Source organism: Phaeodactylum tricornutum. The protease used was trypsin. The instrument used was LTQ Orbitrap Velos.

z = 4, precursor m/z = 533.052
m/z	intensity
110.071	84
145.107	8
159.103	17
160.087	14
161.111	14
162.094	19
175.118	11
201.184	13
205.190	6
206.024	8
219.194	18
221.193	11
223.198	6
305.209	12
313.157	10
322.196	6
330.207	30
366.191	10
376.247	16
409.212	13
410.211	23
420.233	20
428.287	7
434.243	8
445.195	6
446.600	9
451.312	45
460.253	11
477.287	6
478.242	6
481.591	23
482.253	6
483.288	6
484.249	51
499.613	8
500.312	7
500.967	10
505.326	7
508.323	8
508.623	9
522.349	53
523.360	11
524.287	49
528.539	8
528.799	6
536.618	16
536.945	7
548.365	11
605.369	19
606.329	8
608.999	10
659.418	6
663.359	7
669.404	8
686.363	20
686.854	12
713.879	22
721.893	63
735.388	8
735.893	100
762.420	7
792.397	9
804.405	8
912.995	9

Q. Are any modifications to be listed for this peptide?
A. Yes. Modification entry: an iTRAQ 8-plex tag on the N-terminus and an iTRAQ 8-plex tag on K14.

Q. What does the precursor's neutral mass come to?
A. 2128.179 Da, obtained as 4 × (m/z − 1.00728).

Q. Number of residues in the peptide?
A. 14 residues in total.

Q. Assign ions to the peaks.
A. 451.312: y_1 +K[iTRAQ8plex], 522.349: y_2 +A, 659.418: y_3 +H, 330.207: y_3++, 605.369: y_8++, 669.404: y_9++ +Q, 446.600: y_9+++, 762.420: y_11++ +GE, 508.623: y_11+++, 376.247: b_1 +[iTRAQ8plex]-A, 477.287: b_2 +T, 606.329: b_3 +E, 663.359: b_4 +G, 792.397: b_5 +E, 686.363: b_10++, 735.893: b_11++ +V, 804.405: b_12++ +H, 536.618: b_12+++, 505.326: y_2-NH3, 528.539: precursor-H2O++++, 528.799: precursor-NH3++++, 110.071: H immonium, 305.209: whole tag

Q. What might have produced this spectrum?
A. [iTRAQ8plex]-ATEGEQPRPTVHAK[iTRAQ8plex]
Assignment confidence: 99%

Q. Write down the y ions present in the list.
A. y1, y2, y3, y8, y9 and y11.

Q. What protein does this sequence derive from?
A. HSF-type DNA-binding domain-containing protein (PHATRDRAFT_49567, B7GB24), residues 125 to 138.

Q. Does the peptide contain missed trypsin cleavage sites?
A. No missed cleavages.